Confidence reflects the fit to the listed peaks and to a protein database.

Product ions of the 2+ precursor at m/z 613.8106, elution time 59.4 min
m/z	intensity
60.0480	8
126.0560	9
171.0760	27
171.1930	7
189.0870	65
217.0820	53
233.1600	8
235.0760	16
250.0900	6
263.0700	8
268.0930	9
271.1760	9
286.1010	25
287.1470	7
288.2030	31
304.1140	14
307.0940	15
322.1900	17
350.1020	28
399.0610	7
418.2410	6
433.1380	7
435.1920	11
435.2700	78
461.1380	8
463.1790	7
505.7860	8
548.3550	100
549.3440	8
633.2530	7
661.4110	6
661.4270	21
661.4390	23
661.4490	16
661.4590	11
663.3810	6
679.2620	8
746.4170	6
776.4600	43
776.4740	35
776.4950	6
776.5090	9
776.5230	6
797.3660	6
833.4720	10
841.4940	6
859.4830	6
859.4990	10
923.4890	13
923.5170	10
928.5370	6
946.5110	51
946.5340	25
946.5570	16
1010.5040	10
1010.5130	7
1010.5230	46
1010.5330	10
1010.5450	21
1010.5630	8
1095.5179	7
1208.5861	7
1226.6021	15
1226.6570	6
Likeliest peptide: SESM[Oxidation]DILFRI
Chance of being right: 99%
Could also be: none
Calculated mass: 1225.6013 Da; Matched intensity: 53%; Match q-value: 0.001; Protein's organism: Homo sapiens; Measured neutral mass: 1225.607 Da
Peak identities: {"548.3550": "y4", "435.2700": "y3", "189.0870": "a2", "217.0820": "b2", "776.4600": "y6", "288.2030": "y2", "350.1020": "SM[Oxidation]D internal", "286.1010": "b3-H2O", "946.5340": "y8-CH4SO", "661.4390": "y5", "235.0760": "SM[Oxidation] internal", "1226.6021": "precursor", "304.1140": "b3", "859.4990": "y7-CH4SO", "1010.5330": "y8", "271.1760": "y2-NH3", "263.0700": "M[Oxidation]D internal", "679.2620": "b6", "433.1380": "b4-H2O", "1095.5179": "b9", "418.2410": "y3-NH3"}

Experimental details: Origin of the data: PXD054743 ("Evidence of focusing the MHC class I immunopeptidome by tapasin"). Biological source: Homo sapiens. No enzymatic digestion preceded the measurement of these peptides. Measured on TripleTOF 5600.